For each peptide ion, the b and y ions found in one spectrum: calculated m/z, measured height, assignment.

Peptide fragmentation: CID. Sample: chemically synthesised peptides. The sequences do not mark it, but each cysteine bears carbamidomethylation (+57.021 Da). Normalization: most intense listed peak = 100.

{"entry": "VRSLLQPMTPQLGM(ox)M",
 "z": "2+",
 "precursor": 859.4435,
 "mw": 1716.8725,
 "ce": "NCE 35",
 "masses": [1462.710, 1421.793, 1364.772, 1262.594, 1251.688, 1149.510, 1026.576, 1021.452, 925.529, 794.488, 793.358, 784.918, 711.400, 697.436, 692.311, 682.890, 595.258, 569.377, 467.199, 456.293, 354.115, 297.094],
 "heights": [3, 3, 8, 2, 6, 11, 57, 89, 15, 5, 15, 20, 2, 100, 64, 3, 1, 13, 4, 2, 3, 1],
 "ion": ["y13", "b13", "b12", "y11", "b11", "y10", "b9", "y9", "b8", "b7", "y7", "b14++", "b13++", "b6", "y6", "b12++", "y5", "b5", "y4", "b4", "y3", "y2"]}

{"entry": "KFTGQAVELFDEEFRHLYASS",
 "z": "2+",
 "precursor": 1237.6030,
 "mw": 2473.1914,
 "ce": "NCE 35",
 "masses": [1934.940, 1912.908, 1841.870, 1797.881, 1742.802, 1641.780, 1613.759, 1500.675, 1494.711, 1365.668, 1353.607, 1238.580, 1185.082, 1173.556, 1141.566, 1121.599, 1109.537, 1106.047, 1100.021, 1049.497, 1024.515, 1020.987, 980.495, 974.531, 967.973, 956.957, 921.439, 899.444, 871.905, 861.446, 833.426, 807.383, 747.859, 732.404, 683.338, 677.325, 633.336, 562.298, 434.240],
 "heights": [2, 12, 17, 9, 29, 4, 33, 35, 13, 7, 28, 4, 62, 40, 100, 15, 23, 99, 24, 10, 48, 3, 41, 20, 11, 5, 2, 3, 1, 15, 16, 3, 1, 13, 1, 8, 7, 5, 2],
 "ion": ["b16", "y16", "y15", "b15", "y14", "b14", "y13", "y12", "b13", "b12", "y11", "y10", "b20++", "y20++", "b19++", "b10", "y9", "b18++", "y19++", "y18++", "b17++", "y17++", "y8", "b9", "b16++", "y16++", "y15++", "b15++", "y14++", "b8", "y7", "y13++", "b13++", "b7", "b12++", "y6", "b6", "b5", "b4"]}

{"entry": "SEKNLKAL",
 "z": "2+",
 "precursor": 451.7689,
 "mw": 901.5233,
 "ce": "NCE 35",
 "masses": [771.436, 700.399, 686.456, 572.304, 558.361, 459.220, 444.318, 408.253, 386.222, 350.703, 345.177, 343.732, 331.234, 230.114, 217.082, 203.139, 132.102],
 "heights": [7, 44, 33, 30, 25, 6, 7, 6, 100, 17, 5, 51, 12, 2, 20, 31, 5],
 "ion": ["b7", "b6", "y6", "b5", "y5", "b4", "y4", "y7++", "b7++", "b6++", "b3", "y6++", "y3", "b4++", "b2", "y2", "y1"]}

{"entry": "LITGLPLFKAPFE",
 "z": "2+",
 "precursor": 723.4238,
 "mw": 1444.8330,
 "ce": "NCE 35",
 "masses": [1219.672, 1118.625, 1061.603, 1054.666, 983.629, 948.519, 855.534, 851.466, 738.382, 708.465, 666.882, 649.897, 610.340, 595.381, 591.314, 576.363, 498.329, 474.763, 463.219, 392.182, 385.245, 328.223, 295.129, 227.175],
 "heights": [5, 3, 2, 17, 4, 100, 5, 2, 5, 5, 2, 7, 6, 1, 8, 2, 29, 7, 5, 10, 14, 1, 2, 2],
 "ion": ["y11", "y10", "y9", "b10", "b9", "y8", "b8", "y7", "y6", "b7", "y12++", "b12++", "y11++", "b6", "y5", "b11++", "b5", "y8++", "y4", "y3", "b4", "b3", "y2", "b2"]}

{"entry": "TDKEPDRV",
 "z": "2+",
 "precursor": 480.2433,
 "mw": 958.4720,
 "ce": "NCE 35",
 "masses": [743.405, 686.299, 615.310, 486.267, 474.219, 429.719, 421.704, 389.214, 372.206, 345.177, 274.187, 217.082],
 "heights": [11, 10, 57, 85, 45, 17, 17, 2, 100, 15, 27, 6],
 "ion": ["y6", "b6", "y5", "y4", "b4", "y7++", "b7++", "y3", "y6++", "b3", "y2", "b2"]}

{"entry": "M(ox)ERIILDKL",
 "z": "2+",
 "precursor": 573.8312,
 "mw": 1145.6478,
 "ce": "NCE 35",
 "masses": [1015.560, 887.466, 870.577, 772.439, 714.476, 659.354, 601.392, 546.270, 508.284, 500.314, 488.308, 444.236, 435.792, 433.186, 386.723, 375.224, 357.742, 330.181, 260.197, 244.658],
 "heights": [5, 100, 3, 74, 2, 45, 2, 10, 12, 8, 11, 4, 4, 3, 2, 10, 2, 2, 20, 13],
 "ion": ["b8", "b7", "y7", "b6", "y6", "b5", "y5", "b4", "b8++", "y8++", "y4", "b7++", "y7++", "b3", "b6++", "y3", "y6++", "b5++", "y2", "y4++"]}

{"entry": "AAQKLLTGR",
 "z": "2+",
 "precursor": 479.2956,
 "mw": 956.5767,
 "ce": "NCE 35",
 "masses": [815.510, 783.472, 726.451, 687.451, 625.403, 559.356, 512.319, 446.272, 443.777, 408.259, 399.235, 392.240, 363.729, 344.229, 333.188, 271.140, 232.140, 200.121, 175.119, 143.081],
 "heights": [7, 4, 5, 53, 15, 100, 24, 76, 20, 12, 73, 3, 1, 5, 26, 12, 8, 2, 5, 4],
 "ion": ["y7", "b8", "b7", "y6", "b6", "y5", "b5", "y4", "y8++", "y7++", "b4", "b8++", "b7++", "y6++", "y3", "b3", "y2", "b4++", "y1", "b2"]}

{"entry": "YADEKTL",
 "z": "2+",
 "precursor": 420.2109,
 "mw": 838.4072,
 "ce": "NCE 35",
 "masses": [708.320, 676.351, 607.272, 605.314, 490.287, 479.177, 361.245, 350.135, 235.108, 233.150, 132.102],
 "heights": [8, 17, 5, 100, 9, 3, 4, 7, 44, 3, 3],
 "ion": ["b6", "y6", "b5", "y5", "y4", "b4", "y3", "b3", "b2", "y2", "y1"]}

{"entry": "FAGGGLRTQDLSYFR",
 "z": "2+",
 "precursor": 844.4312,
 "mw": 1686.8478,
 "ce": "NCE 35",
 "masses": [1513.743, 1366.675, 1203.612, 1185.601, 1116.580, 1029.500, 1003.496, 928.452, 888.469, 800.394, 770.897, 760.410, 735.378, 706.868, 685.367, 683.841, 678.357, 659.362, 649.846, 593.304, 572.283, 485.251, 322.187],
 "heights": [7, 5, 4, 2, 5, 11, 100, 4, 3, 6, 4, 2, 5, 1, 97, 1, 2, 4, 1, 2, 5, 3, 2],
 "ion": ["b14", "b13", "b12", "y9", "b11", "y8", "b10", "y7", "b9", "y6", "y14++", "b8", "y13++", "y12++", "y5", "b13++", "y11++", "b7", "y10++", "y9++", "y4", "y3", "y2"]}

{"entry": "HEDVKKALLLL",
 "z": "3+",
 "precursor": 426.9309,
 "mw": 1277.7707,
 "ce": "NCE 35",
 "masses": [670.486, 574.345, 517.803, 481.204, 471.354, 461.261, 449.328, 404.719, 382.136, 369.201, 267.109, 245.186, 132.102],
 "heights": [2, 45, 10, 1, 1, 5, 100, 3, 45, 1, 2, 3, 4],
 "ion": ["y6", "b10++", "b9++", "b4", "y4", "b8++", "y8++", "b7++", "b3", "b6++", "b2", "y2", "y1"]}

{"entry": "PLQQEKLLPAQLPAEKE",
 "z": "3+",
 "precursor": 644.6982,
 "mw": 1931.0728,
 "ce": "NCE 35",
 "masses": [1359.799, 1246.715, 1118.657, 1095.604, 982.520, 950.567, 918.017, 893.017, 885.468, 861.475, 837.483, 828.970, 814.430, 797.446, 764.448, 733.417, 728.930, 724.399, 686.372, 680.403, 668.895, 623.861, 596.304, 573.288, 559.832, 548.306, 524.313, 491.764, 476.235, 467.261, 419.245, 405.198, 339.203, 287.148, 276.155, 211.144],
 "heights": [3, 2, 3, 2, 71, 60, 11, 13, 11, 19, 15, 10, 12, 20, 8, 4, 1, 11, 22, 28, 4, 11, 15, 67, 5, 7, 3, 100, 26, 15, 12, 6, 9, 3, 5, 4],
 "ion": ["b12", "b11", "b10", "y10", "y9", "b8", "y16++", "b16++", "y8", "y15++", "b7", "b15++", "y7", "y14++", "b14++", "y13++", "b13++", "b6", "y6", "b12++", "y12++", "b11++", "b5", "y5", "b10++", "y10++", "b9++", "y9++", "y4", "b4", "b7++", "y3", "b3", "y5++", "y2", "b2"]}